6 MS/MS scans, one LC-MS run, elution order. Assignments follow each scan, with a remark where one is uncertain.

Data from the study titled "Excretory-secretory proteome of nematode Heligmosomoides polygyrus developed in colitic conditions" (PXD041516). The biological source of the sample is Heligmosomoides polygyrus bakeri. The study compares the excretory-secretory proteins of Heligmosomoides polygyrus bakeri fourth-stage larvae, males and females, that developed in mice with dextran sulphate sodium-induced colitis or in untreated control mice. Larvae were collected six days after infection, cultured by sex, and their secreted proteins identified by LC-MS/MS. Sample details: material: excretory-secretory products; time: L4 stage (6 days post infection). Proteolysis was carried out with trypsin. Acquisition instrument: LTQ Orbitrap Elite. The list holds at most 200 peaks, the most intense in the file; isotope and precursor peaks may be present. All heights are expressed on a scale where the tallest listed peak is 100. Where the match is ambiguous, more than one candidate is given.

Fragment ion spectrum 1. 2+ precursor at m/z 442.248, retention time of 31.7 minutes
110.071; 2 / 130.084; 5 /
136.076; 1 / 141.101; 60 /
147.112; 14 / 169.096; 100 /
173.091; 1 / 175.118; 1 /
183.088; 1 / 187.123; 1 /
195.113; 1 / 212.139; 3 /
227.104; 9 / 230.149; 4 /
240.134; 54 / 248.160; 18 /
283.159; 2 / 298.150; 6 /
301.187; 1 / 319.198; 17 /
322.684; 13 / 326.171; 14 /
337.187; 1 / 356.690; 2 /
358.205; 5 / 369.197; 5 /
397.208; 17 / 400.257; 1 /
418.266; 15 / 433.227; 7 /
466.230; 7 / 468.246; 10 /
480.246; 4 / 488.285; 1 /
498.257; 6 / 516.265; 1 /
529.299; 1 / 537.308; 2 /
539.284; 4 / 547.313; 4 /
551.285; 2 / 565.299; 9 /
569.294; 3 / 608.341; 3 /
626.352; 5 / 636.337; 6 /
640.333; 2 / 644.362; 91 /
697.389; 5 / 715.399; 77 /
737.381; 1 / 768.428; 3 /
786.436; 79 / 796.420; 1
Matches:
* PAAPEVATK	0.99
Intensity explained: 92%
Identified fragments: 147.112 y1, 248.160 y2, 319.198 y3, 418.266 y4, 547.313 y5, 644.362 y6, 322.684 y6 2+, 715.399 y7, 358.205 y7 2+, 786.436 y8, 169.096 b2, 240.134 b3, 337.187 b4, 466.230 b5, 565.299 b6, 636.337 b7, 737.381 b8, 130.084 y1-NH3, 230.149 y2-H2O, 301.187 y3-H2O, 400.257 y4-H2O, 529.299 y5-H2O, 626.352 y6-H2O, 697.389 y7-H2O, 768.428 y8-H2O, 141.101 a2, 212.139 a3, 608.341 a7, 173.091 int(AT), 227.104 int(PE), 326.171 int(PEV), 397.208 int(APEV), 498.257 int(PEVAT)

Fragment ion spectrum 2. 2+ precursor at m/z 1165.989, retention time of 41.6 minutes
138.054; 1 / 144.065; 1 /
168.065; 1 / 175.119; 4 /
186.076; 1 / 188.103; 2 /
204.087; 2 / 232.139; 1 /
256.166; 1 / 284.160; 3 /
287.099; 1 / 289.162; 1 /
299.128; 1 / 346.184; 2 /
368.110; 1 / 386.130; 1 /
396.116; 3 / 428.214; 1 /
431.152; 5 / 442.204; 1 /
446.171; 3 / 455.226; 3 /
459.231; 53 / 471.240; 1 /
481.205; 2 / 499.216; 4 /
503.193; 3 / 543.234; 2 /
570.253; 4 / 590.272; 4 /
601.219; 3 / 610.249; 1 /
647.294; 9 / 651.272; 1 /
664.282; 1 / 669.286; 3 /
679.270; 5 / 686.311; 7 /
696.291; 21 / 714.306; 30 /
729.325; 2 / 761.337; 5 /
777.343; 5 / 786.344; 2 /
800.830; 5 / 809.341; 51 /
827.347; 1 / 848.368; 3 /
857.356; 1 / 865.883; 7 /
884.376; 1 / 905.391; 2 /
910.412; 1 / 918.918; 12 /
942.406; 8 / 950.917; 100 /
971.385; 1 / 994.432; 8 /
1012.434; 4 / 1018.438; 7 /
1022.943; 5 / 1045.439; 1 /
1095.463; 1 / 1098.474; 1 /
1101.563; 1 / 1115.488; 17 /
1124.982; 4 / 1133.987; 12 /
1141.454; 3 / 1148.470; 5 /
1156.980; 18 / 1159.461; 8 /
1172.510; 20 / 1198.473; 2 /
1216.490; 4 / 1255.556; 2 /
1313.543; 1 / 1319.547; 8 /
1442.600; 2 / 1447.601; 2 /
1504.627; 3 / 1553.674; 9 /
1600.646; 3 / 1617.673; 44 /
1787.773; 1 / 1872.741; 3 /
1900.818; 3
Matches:
* GNDGSP[+15.9949]GLP[+15.9949]GQM[+15.9949]GPP[+15.9949]GSNGMP[+15.9949]GNR	0.90
Intensity explained: 90%
Identified fragments: 175.119 y1, 289.162 y2, 346.184 y3, 459.231 y4, 590.272 y5, 647.294 y6, 761.337 y7, 848.368 y8, 905.391 y9, 1018.438 y10, 1115.488 y11, 1172.510 y12, 1319.547 y13, 1447.601 y14, 1504.627 y15, 1617.673 y16, 809.341 y16 2+, 865.883 y17 2+, 1787.773 y18, 1900.818 y19, 950.917 y19 2+, 994.432 y20 2+, 1022.943 y21 2+, 287.099 b3, 431.152 b5, 601.219 b7, 714.306 b8, 827.347 b9, 884.376 b10, 1012.434 b11, 1159.461 b12, 1216.490 b13, 1313.543 b14, 1872.741 b20, 442.204 y4-NH3, 1255.556 y13-CH4SO, 651.272 y13-H2O 2+, 1553.674 y16-CH4SO, 1600.646 y16-NH3, 777.343 y16-CH4SO 2+, 800.830 y16-NH3 2+, 918.918 y19-CH4SO 2+, 942.406 y19-NH3 2+, 696.291 b8-H2O, 1095.463 b12-CH4SO, 1141.454 b12-H2O, 1198.473 b13-H2O, 686.311 a8, 1133.987 parent-CH4SO 2+, 1156.980 parent-H2O 2+, 284.160 int(P[+15.9949]GL), 446.171 int(P[+15.9949]GQM[+15.9949]), 503.193 int(P[+15.9949]GQM[+15.9949]G)

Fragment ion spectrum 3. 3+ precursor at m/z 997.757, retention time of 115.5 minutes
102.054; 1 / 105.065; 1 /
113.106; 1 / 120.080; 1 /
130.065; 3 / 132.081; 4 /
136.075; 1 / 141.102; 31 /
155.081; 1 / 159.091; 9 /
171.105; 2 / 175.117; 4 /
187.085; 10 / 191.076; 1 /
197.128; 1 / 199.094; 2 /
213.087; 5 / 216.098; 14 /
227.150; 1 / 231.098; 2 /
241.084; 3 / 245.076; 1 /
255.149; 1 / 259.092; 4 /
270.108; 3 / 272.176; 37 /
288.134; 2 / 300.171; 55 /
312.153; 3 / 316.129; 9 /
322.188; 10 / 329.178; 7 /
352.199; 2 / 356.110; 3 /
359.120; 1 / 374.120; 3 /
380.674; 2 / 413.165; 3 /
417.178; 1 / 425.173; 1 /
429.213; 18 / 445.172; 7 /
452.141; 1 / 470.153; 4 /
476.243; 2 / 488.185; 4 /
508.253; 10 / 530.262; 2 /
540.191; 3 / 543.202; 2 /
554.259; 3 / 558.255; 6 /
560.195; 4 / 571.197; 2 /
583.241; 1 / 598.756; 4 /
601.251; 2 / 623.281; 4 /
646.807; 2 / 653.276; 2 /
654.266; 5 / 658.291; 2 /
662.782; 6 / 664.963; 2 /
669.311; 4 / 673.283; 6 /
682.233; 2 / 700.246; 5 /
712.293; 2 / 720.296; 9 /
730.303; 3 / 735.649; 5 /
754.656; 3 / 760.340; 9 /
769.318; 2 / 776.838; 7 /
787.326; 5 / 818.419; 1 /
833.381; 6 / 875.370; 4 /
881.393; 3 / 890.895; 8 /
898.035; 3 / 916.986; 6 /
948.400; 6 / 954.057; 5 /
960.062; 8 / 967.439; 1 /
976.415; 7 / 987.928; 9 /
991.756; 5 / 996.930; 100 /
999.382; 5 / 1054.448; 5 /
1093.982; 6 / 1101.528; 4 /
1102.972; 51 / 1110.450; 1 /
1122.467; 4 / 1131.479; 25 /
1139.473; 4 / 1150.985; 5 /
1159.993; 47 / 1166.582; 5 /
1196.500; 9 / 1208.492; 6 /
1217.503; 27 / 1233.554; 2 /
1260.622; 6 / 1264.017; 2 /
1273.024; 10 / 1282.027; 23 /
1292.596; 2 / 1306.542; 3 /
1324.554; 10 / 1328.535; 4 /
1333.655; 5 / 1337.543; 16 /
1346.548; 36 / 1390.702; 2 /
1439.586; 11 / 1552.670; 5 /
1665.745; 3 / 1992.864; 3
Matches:
* LWEEDGGPDPDDLLDQGYTDHN[+0.9840]GEFR	0.99
Intensity explained: 68%
Identified fragments: 175.117 y1, 322.188 y2, 508.253 y4, 623.281 y5, 760.340 y6, 380.674 y6 2+, 875.370 y7, 976.415 y8, 1139.473 y9, 1196.500 y10, 598.756 y10 2+, 1324.554 y11, 662.782 y11 2+, 720.296 y12 2+, 776.838 y13 2+, 1665.745 y14, 833.381 y14 2+, 890.895 y15 2+, 948.400 y16 2+, 1992.864 y17, 1054.448 y18 2+, 1102.972 y19 2+, 1131.479 y20 2+, 1159.993 y21 2+, 1217.503 y22 2+, 1282.027 y23 2+, 1346.548 y24 2+, 898.035 y24 3+, 960.062 y25 3+, 300.171 b2, 429.213 b3, 558.255 b4, 673.283 b5, 730.303 b6, 787.326 b7, 1439.586 b13, 1552.670 b14, 1306.542 y11-H2O, 654.266 y11-NH3 2+, 987.928 y17-H2O 2+, 1150.985 y21-H2O 2+, 1208.492 y22-H2O 2+, 1273.024 y23-H2O 2+, 1337.543 y24-H2O 2+, 712.293 b6-H2O, 769.318 b7-H2O, 272.176 a2, 530.262 a4, 991.756 parent-H2O 3+, 155.081 int(GP), 213.087 int(PD), 231.098 int(EE-CO), 241.084 int(EE-H2O), 245.076 int(ED), 259.092 int(EE), 270.108 int(GPD), 288.134 int(WE-CO), 316.129 int(WE), 356.110 int(EED-H2O), 359.120 int(EDGG), 374.120 int(EED), 445.172 int(WEE), 540.191 int(PDPDD), 560.195 int(WEED), 653.276 int(PDPDDL), 669.311 int(PDDLLD), 102.054 imm. E, 120.080 imm. F, 136.075 imm. Y, 159.091 imm. W

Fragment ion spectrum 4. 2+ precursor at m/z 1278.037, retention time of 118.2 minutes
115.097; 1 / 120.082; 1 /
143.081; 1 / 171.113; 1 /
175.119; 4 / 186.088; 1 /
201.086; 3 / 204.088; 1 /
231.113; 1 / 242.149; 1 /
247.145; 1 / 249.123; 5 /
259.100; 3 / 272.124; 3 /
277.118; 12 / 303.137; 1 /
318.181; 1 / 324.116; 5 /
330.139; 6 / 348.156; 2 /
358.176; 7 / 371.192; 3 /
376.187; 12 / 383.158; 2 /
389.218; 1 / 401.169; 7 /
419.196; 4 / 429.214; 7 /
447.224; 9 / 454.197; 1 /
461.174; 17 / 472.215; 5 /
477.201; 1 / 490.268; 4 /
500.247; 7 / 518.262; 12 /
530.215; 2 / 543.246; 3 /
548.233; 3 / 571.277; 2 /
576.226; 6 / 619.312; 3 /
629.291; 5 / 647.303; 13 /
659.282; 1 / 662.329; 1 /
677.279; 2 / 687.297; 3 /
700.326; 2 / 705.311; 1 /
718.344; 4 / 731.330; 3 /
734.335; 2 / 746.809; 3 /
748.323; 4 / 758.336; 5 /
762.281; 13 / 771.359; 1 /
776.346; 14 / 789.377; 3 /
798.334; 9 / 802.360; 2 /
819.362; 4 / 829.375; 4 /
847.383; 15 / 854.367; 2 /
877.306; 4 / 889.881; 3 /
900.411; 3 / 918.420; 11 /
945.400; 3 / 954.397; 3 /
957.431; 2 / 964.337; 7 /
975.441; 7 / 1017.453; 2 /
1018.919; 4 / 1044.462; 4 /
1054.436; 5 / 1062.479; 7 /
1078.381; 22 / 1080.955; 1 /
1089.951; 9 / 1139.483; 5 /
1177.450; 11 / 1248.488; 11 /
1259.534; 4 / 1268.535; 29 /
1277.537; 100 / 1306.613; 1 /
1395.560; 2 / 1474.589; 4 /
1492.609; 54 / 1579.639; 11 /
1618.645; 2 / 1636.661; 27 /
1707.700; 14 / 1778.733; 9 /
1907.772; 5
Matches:
* EFVAAEEAAGSPFAVNSDWDHC[+45.9877]R with an M+1 precursor	0.99
Intensity explained: 86%
Identified fragments: 175.119 y1, 324.116 y2, 461.174 y3, 762.281 y5, 877.306 y6, 964.337 y7, 1078.381 y8, 1177.450 y9, 1248.488 y10, 1395.560 y11, 1492.609 y12, 746.809 y12 2+, 1579.639 y13, 1636.661 y14, 1707.700 y15, 1778.733 y16, 889.881 y16 2+, 1907.772 y17, 954.397 y17 2+, 1018.919 y18 2+, 1054.436 y19 2+, 1089.951 y20 2+, 1139.483 y21 2+, 277.118 b2, 376.187 b3, 447.224 b4, 518.262 b5, 647.303 b6, 776.346 b7, 847.383 b8, 918.420 b9, 975.441 b10, 1062.479 b11, 1474.589 y12-H2O, 1618.645 y14-H2O, 1080.955 y20-H2O 2+, 358.176 b3-H2O, 429.214 b4-H2O, 500.247 b5-H2O, 629.291 b6-H2O, 758.336 b7-H2O, 829.375 b8-H2O, 900.411 b9-H2O, 957.431 b10-H2O, 1044.462 b11-H2O, 249.123 a2, 490.268 a5, 619.312 a6, 1268.535 parent-H2O 2+, 1277.537 parent 2+, 143.081 int(AA), 171.113 int(VA), 201.086 int(AE), 242.149 int(VAA), 247.145 int(FV), 272.124 int(AAE), 318.181 int(FVA), 371.192 int(VAAE), 389.218 int(FVAA), 401.169 int(AAEE), 120.082 imm. F

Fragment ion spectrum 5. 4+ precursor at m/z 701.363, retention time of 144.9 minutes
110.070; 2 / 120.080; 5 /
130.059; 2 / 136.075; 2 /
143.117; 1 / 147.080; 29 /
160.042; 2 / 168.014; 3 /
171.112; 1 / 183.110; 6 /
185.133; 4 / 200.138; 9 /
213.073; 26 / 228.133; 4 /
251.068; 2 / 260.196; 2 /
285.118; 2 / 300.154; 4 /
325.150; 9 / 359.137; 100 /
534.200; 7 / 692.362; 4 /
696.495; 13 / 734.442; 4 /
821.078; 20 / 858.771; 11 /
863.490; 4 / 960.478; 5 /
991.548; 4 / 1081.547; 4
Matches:
* QVIGEILQ[+0.9840]HADKFNTDQEVLDFLK with an M+1 precursor	0.50
* QVIGEILQHADKFN[+0.9840]TDQEVLDFLK with an M+1 precursor	0.35
Identified fragments (best match): 260.196 y2, 734.442 y6, 863.490 y7, 991.548 y8, 960.478 y16 2+, 1081.547 y18 2+, 821.078 y21 3+, 858.771 y22 3+, 228.133 b2, 200.138 a2, 300.154 int(IGE), 110.070 imm. H, 120.080 imm. F

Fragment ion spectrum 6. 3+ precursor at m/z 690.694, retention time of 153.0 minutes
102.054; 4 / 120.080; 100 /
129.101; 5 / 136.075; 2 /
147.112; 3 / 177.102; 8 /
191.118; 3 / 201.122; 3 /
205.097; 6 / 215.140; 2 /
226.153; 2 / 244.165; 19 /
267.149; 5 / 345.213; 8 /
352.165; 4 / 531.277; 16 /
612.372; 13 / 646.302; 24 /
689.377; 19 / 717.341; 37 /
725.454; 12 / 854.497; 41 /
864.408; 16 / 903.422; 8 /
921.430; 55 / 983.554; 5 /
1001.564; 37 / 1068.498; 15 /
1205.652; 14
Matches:
* KLEQLLEFFGFAN[+0.9840]GETPK with an M+1 precursor	0.90
Intensity explained: 93%
Identified fragments: 147.112 y1, 244.165 y2, 345.213 y3, 531.277 y5, 646.302 y6, 717.341 y7, 864.408 y8, 921.430 y9, 1068.498 y10, 612.372 b5, 725.454 b6, 854.497 b7, 1001.564 b8, 1205.652 b10, 129.101 y1-H2O, 226.153 y2-H2O, 903.422 y9-H2O, 983.554 b8-H2O, 177.102 int(FG-CO), 205.097 int(FG), 352.165 int(FFG), 102.054 imm. E, 120.080 imm. F